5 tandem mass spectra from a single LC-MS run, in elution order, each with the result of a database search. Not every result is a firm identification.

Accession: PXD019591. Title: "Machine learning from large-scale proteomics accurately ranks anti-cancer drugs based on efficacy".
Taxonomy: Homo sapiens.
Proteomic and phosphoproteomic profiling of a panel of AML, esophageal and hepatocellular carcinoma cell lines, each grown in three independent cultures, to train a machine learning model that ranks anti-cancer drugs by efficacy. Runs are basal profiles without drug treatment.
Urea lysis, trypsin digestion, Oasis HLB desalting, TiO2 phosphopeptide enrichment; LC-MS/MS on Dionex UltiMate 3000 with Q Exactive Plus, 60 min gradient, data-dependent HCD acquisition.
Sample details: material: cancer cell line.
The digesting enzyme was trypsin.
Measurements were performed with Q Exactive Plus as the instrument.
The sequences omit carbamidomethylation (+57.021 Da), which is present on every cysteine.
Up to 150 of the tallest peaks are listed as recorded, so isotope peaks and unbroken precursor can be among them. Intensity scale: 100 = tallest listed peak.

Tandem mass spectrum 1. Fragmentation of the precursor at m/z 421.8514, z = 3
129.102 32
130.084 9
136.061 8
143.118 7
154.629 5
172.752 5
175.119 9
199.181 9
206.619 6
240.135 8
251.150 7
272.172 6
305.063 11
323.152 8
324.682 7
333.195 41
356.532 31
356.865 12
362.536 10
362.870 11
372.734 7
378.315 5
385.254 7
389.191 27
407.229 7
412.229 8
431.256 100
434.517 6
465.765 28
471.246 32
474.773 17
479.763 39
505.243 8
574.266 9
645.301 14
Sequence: KYDY[Phospho]DNLPR (confidence 70%); alternatively KY[Phospho]DYDNLPR (confidence 20%)
Source protein: Polypeptide N-acetylgalactosaminyltransferase 12 (GALNT12, Q8IXK2) | Neutral mass: 1262.532 Da
Ions assigned (first sequence): y(1) at 175.119, y(2) at 272.172, y(3) at 385.254, precursor-H3PO4+++ at 389.191

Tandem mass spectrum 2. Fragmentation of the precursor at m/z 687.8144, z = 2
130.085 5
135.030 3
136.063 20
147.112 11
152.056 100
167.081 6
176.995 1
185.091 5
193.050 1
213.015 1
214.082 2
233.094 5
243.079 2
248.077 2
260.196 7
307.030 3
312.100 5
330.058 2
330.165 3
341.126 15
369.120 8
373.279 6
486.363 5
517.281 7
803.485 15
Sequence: EMS[Phospho]GSTSELLIK (confidence 60%); alternatively EMSGS[Phospho]TSELLIK (confidence 30%); alternatively something unlisted (confidence 10%)
Source protein: E3 ubiquitin-protein ligase RAD18 (RAD18, Q9NS91) | Neutral mass: 1373.614 Da
Ions assigned (first sequence): y(1) at 147.112, y(2) at 260.196, y(3) at 373.279, y(4) at 486.363, y(7) at 803.485, y(1)-NH3 at 130.085, b(2)-H2O at 243.079, a(2) at 233.094, internal SEL at 330.165

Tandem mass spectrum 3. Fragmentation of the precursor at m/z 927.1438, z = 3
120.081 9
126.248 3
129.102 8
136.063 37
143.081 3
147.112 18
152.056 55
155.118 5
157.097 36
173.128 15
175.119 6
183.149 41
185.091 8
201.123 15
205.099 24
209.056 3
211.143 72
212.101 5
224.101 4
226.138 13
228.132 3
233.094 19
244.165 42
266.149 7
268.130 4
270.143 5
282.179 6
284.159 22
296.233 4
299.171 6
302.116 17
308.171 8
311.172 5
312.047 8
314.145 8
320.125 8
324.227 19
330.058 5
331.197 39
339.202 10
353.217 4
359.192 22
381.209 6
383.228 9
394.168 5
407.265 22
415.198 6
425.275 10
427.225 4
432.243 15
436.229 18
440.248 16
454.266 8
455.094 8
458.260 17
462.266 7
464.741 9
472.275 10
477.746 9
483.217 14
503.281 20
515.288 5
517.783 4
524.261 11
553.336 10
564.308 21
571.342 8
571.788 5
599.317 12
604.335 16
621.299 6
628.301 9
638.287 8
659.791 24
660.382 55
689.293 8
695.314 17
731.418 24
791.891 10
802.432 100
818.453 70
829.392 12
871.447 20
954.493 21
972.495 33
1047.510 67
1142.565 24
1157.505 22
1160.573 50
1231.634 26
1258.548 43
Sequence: ISTVAVQSVNAGAPLITSTS[Phospho]PTTATSPK (confidence 99%)
Share of listed intensity explained: 40% | Source protein: ETS-related transcription factor Elf-2 (ELF2, Q15723) | Neutral mass: 2778.410 Da | Stretches of unproven order: I1-S2, T3-A5, Q7-I16, S18-S20, P21-T23
Ions assigned: y(1) at 147.112, y(2) at 244.165, y(3) at 331.197, y(4) at 432.243, y(5) at 503.281, y(8) at 802.432, y(11) at 1157.505, y(12) at 1258.548, b(2) at 201.123, b(5) at 472.275, b(6) at 571.342, y(1)-H2O at 129.102, y(3)-H2O++ at 157.097, y(9)-H3PO4 at 871.447, y(9)-H3PO4++ at 436.229, y(10)-H3PO4 at 972.495, y(12)-H3PO4 at 1160.573, b(3)-H2O at 284.159, b(4)-H2O at 383.228, b(5)-H2O at 454.266, b(6)-H2O at 553.336, a(2) at 173.128, internal APL at 282.179, internal AVQ at 299.171, internal NAGA at 314.145, internal PLI at 324.227, internal GAPL at 339.202, internal STVA at 359.192, internal PLIT at 425.275

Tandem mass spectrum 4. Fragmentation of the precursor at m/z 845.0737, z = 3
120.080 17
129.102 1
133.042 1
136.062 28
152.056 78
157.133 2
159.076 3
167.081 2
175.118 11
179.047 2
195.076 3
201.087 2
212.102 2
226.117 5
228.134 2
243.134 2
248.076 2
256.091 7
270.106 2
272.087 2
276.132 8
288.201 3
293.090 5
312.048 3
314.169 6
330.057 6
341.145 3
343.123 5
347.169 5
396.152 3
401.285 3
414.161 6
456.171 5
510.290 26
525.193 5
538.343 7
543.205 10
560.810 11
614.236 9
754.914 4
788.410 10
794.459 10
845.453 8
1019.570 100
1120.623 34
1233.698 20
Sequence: ASDS[Phospho]AEAIEAFQLTPQQQHLIR (confidence 85%); alternatively AS[Phospho]DSAEAIEAFQLTPQQQHLIR (confidence 10%)
Share of listed intensity explained: 64% | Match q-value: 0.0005 | Source protein: E3 ubiquitin-protein ligase UHRF2 (UHRF2, Q96PU4) | Neutral mass: 2532.199 Da | Stretches of unproven order: A1-S2, D3-A10, F11-Q12, P15-Q16
Ions assigned (first sequence): y(1) at 175.118, y(2) at 288.201, y(3) at 401.285, y(4) at 538.343, y(6) at 794.459, y(8) at 1019.570, y(8)++ at 510.290, y(9) at 1120.623, y(9)++ at 560.810, y(10) at 1233.698, y(12)++ at 754.914, b(2) at 159.076, b(3)-H2O at 256.091, b(4)-H3PO4 at 343.123, b(5)-H3PO4 at 414.161, b(6)-H3PO4 at 543.205, b(7)-H3PO4 at 614.236, internal AE at 201.087, internal PQ at 226.117, internal IE at 243.134, internal FQ at 276.132, internal EAI at 314.169, internal AFQ at 347.169, Imm-F at 120.080

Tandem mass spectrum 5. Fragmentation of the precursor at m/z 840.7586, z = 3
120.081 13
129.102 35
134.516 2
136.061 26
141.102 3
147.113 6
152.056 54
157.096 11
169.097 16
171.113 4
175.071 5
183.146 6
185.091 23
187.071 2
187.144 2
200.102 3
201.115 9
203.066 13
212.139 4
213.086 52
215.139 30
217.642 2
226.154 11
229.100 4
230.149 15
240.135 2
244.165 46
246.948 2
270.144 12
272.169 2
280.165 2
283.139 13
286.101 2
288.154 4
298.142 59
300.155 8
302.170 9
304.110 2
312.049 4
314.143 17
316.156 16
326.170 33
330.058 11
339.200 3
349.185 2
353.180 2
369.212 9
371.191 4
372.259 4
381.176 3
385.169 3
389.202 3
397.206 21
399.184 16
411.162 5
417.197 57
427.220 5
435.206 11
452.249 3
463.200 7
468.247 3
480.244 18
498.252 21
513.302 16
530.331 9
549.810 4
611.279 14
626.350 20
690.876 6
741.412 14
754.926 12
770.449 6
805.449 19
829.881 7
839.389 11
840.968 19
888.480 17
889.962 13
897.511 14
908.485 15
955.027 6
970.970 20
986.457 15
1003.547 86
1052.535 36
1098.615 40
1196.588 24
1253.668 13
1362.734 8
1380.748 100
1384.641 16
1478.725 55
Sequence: DSITPDIATKPGQPLFLDSIS[Phospho]PK (confidence 98%)
Share of listed intensity explained: 72% | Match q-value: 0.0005 | Source protein: Zinc finger protein 800 (ZNF800, Q2TB10) | Neutral mass: 2519.254 Da | Stretches of unproven order: D1-S2, I3-T4, P5-I7, A8-K10, P11-Q13, P14-L15, F16-D18, S19-I20
Ions assigned: y(1) at 147.113, y(2) at 244.165, y(3) at 411.162, y(5) at 611.279, y(8) at 986.457, y(10) at 1196.588, y(13) at 1478.725, y(16)++ at 889.962, y(19)++ at 1052.535, b(2) at 203.066, b(4) at 417.197, y(1)-H2O at 129.102, y(2)-H2O at 226.154, y(3)-H3PO4++ at 157.096, y(5)-H3PO4 at 513.302, y(7)-H3PO4 at 741.412, y(8)-H3PO4 at 888.480, y(10)-H3PO4 at 1098.615, y(10)-H3PO4++ at 549.810, y(13)-H3PO4 at 1380.748, y(13)-H3PO4++ at 690.876, y(14)-H3PO4++ at 754.926, y(15)-H3PO4++ at 805.449, y(17)-H3PO4++ at 897.511, y(18)-H3PO4++ at 955.027, y(19)-H3PO4++ at 1003.547, b(3)-H2O at 298.142, b(4)-H2O at 399.184, a(2) at 175.071, a(3) at 288.154, a(4) at 389.202, internal PD-CO at 185.091, internal IT-CO at 187.144, internal TK-H2O at 212.139, internal PD at 213.086, internal IT at 215.139, internal TK at 230.149, internal PGQ at 283.139, internal DIA at 300.155, internal SIT at 302.170, internal PDI at 326.170, internal QPL at 339.200, internal PDIA at 397.206, internal ITPD at 427.220, internal PDIAT at 498.252, internal PDIATK at 626.350, Imm-F at 120.081